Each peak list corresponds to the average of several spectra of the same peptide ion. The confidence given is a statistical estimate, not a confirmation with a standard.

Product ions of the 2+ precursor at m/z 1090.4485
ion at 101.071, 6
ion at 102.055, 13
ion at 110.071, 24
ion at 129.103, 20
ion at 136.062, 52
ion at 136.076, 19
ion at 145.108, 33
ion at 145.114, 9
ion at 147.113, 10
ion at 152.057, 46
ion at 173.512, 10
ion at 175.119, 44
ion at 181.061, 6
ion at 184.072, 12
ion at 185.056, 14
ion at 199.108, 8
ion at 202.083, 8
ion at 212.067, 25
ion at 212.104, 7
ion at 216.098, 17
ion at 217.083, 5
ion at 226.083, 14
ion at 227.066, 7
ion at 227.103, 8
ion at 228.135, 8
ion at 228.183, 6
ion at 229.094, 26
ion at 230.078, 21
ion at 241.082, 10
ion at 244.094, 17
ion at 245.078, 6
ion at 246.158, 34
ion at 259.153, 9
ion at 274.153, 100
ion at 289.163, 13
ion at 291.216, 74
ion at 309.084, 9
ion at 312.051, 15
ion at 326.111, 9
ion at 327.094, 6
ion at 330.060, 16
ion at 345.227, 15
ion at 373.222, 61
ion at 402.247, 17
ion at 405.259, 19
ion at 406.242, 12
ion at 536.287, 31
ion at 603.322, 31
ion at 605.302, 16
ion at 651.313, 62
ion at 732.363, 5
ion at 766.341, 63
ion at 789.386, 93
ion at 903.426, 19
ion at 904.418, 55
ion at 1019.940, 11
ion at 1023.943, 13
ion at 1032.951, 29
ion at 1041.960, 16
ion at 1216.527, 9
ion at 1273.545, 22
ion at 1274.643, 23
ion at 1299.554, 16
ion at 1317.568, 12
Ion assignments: 101.071 [Q immonium]; 102.055 [E immonium]; 136.076 [Y immonium]; 145.108 [whole tag]; 175.119 [y1]; 184.072 [int. SN-H2O]; 202.083 [int. SN]; 216.098 [int. SQ]; 217.083 [int. ES]; 228.135 [int. NI]; 230.078 [int. DN]; 244.094 [int. QD]; 246.158 [a1]; 274.153 [b1]; 289.163 [y2]; 345.227 [a2]; 373.222 [b2]; 402.247 [y3]; 536.287 [b3]; 603.322 [y5]; 651.313 [b4]; 732.363 [y6]; 766.341 [b5]; 789.386 [y7]; 903.426 [y8]; 1216.527 [y11-NH3]
Top hit: (itraq4)-EVYDDT(ph)SQDNGESNINR
Assignment confidence: 65%
Runners-up: (itraq4)-EVYDDTS(ph)QDNGESNINR - 30%
These differ only in where the modification sits.

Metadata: Organism of origin: Plasmodium falciparum. Fragmentation was done with HCD.